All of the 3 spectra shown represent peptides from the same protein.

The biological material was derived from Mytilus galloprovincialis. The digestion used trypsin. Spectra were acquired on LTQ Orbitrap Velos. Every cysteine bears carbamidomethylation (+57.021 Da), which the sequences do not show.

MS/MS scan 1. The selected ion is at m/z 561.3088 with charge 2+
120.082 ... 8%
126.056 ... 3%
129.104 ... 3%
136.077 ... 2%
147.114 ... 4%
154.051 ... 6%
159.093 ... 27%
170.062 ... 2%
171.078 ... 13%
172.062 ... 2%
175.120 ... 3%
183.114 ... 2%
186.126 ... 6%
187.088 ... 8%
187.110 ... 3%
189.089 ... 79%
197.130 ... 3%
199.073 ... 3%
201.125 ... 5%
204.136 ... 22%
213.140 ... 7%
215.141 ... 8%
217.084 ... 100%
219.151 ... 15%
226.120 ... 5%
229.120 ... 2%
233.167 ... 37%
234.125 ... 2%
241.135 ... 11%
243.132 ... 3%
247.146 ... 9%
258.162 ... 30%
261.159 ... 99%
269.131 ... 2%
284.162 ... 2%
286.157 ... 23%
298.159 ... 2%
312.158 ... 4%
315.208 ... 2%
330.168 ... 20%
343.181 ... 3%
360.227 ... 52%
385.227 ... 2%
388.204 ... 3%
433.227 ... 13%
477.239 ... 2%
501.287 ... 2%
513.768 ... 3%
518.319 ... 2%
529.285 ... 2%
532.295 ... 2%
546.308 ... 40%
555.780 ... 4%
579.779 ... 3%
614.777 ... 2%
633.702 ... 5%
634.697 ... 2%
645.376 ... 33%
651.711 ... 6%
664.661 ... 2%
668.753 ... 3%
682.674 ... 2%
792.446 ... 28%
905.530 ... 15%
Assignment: SELFVWVGGK
Conf.: 0.99
Assignments: 147.114 [y1+] | 204.136 [y2+] | 261.159 [y3+] | 360.227 [y4+] | 546.308 [y5+] | 645.376 [y6+] | 792.446 [y7+] | 905.530 [y8+] | 217.084 [b2+] | 330.168 [b3+] | 477.239 [b4+] | 129.104 [y1-H2O+] | 186.126 [y2-H2O+] | 187.110 [y2-NH3+] | 529.285 [y5-NH3+] | 199.073 [b2-H2O+] | 312.158 [b3-H2O+] | 189.089 [a2+] | 219.151 [internal-FV-CO] | 247.146 [internal-FV] | 258.162 [internal-VW-CO] | 286.157 [internal-VW] | 343.181 [internal-WVG] | 385.227 [internal-VWV] | 433.227 [internal-FVW] | 532.295 [internal-FVWV] | 120.082 [imm. F] | 159.093 [imm. W]

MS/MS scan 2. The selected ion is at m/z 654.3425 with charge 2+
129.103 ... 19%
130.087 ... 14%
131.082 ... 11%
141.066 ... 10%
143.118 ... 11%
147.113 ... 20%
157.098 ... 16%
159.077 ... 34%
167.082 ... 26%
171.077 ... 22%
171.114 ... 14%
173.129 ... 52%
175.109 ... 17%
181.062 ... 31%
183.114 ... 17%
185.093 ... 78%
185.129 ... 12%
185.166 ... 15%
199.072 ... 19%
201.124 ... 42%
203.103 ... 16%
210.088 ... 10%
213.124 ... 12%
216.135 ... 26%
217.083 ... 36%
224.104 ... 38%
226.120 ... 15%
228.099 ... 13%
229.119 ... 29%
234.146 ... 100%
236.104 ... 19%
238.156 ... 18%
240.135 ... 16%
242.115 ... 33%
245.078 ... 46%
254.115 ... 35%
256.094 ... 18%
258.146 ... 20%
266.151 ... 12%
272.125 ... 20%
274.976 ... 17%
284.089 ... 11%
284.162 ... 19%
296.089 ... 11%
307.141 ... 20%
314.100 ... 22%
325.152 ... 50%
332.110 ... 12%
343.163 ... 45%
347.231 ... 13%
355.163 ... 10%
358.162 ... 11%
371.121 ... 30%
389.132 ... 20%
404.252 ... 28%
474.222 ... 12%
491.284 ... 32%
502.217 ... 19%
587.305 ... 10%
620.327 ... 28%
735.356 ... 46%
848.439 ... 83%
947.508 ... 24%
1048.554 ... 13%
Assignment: ASTTVLDESGISK
Conf.: 0.99
Assignments: 147.113 [y1+] | 234.146 [y2+] | 347.231 [y3+] | 404.252 [y4+] | 491.284 [y5+] | 620.327 [y6+] | 735.356 [y7+] | 848.439 [y8+] | 947.508 [y9+] | 1048.554 [y10+] | 159.077 [b2+] | 129.103 [y1-H2O+] | 130.087 [y1-NH3+] | 216.135 [y2-H2O+] | 141.066 [b2-H2O+] | 242.115 [b3-H2O+] | 343.163 [b4-H2O+] | 131.082 [a2+] | 240.135 [internal-SGI-H2O] | 258.146 [internal-SGI] | 314.100 [internal-DES-H2O] | 332.110 [internal-DES] | 358.162 [internal-LDE] | 389.132 [internal-DESG]

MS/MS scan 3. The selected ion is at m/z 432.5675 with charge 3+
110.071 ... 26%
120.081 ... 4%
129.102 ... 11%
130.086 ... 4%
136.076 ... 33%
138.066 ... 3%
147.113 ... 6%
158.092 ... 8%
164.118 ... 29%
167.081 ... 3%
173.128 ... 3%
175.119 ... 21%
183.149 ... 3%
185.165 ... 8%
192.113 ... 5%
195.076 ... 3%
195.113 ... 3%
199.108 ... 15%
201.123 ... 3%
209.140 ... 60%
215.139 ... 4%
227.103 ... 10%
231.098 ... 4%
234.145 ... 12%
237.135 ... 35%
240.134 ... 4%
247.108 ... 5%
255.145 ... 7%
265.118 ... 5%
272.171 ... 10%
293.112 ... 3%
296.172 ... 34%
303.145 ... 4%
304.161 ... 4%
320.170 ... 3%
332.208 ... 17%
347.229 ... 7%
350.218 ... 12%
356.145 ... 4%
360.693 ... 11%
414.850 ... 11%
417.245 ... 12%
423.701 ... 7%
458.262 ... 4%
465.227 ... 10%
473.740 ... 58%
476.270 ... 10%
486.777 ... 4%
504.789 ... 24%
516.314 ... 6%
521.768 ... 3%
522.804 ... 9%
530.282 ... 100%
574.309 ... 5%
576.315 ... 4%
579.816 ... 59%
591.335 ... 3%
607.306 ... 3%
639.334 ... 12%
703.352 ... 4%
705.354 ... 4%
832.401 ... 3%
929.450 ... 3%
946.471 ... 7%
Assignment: HVLPEEYRPR
Conf.: 0.99
Assignments: 175.119 [y1+] | 272.171 [y2+] | 591.335 [y4+] | 296.172 [y4++] | 360.693 [y5++] | 946.471 [y7+] | 473.740 [y7++] | 530.282 [y8++] | 579.816 [y9++] | 237.135 [b2+] | 350.218 [b3+] | 576.315 [b5+] | 705.354 [b6+] | 158.092 [y1-NH3+] | 255.145 [y2-NH3+] | 574.309 [y4-NH3+] | 703.352 [y5-NH3+] | 832.401 [y6-NH3+] | 929.450 [y7-NH3+] | 465.227 [y7-NH3++] | 521.768 [y8-NH3++] | 332.208 [b3-H2O+] | 209.140 [a2+] | 199.108 [internal-PE-CO] | 227.103 [internal-PE] | 265.118 [internal-EY-CO] | 293.112 [internal-EY] | 320.170 [internal-YR] | 356.145 [internal-PEE] | 110.071 [imm. H] | 136.076 [imm. Y]

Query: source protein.
Actin-modulator (MGAL_10B082711, A0A8B6HGI4).

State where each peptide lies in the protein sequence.
HVLPEEYRPR (159-168), ASTTVLDESGISK (234-246), SELFVWVGGK (313-322).

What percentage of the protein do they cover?
covered=33; length=367 residues; coverage=9%